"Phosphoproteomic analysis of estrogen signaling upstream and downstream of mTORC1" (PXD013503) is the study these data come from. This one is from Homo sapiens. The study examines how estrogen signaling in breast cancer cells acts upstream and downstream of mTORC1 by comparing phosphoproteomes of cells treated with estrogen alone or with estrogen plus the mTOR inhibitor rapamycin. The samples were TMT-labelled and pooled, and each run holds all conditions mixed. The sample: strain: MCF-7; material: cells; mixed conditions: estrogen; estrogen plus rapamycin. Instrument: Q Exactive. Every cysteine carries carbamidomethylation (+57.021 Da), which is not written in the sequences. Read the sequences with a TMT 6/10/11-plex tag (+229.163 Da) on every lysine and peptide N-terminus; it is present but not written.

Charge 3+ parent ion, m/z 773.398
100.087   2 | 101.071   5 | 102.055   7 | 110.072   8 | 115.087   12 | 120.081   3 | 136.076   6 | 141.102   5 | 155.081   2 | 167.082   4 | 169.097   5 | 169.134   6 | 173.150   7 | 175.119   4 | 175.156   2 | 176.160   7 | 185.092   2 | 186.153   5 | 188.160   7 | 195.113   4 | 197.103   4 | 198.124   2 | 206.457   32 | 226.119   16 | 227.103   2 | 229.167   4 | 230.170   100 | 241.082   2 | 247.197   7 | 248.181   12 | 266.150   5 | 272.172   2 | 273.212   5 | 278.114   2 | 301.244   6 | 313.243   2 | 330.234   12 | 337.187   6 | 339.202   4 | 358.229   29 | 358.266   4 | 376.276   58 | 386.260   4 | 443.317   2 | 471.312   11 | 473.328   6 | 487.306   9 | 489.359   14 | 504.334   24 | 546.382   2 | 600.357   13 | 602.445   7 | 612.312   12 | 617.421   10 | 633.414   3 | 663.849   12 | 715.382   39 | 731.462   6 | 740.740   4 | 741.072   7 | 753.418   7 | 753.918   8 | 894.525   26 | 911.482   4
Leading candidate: QLEDGRTLS[+79.9663]DYNIQK
Estimated confidence: tentative
Lower-ranked matches: QLEDGRT[+79.9663]LSDYNIQK - speculative
Positional isomers that this scan does not fully resolve.
Fragment ions, taking the likeliest candidate: {"101.071": "Imm-Q", "102.055": "Imm-E", "136.076": "Imm-Y", "230.170": "cleaved tag", "278.114": "YN internal", "330.234": "a1", "358.229": "b1", "358.266": "y1-18", "376.276": "y1", "443.317": "a2", "471.312": "b2", "487.306": "y2-17", "504.334": "y2", "600.357": "b3", "617.421": "y3", "663.849": "b10-98(2+)", "715.382": "b4", "731.462": "y4", "740.740": "precursor-98(3+)", "741.072": "precursor-98(3+) isotope", "753.418": "y11-98(2+)", "753.918": "y11-98(2+) isotope", "894.525": "y5", "911.482": "b6-17"}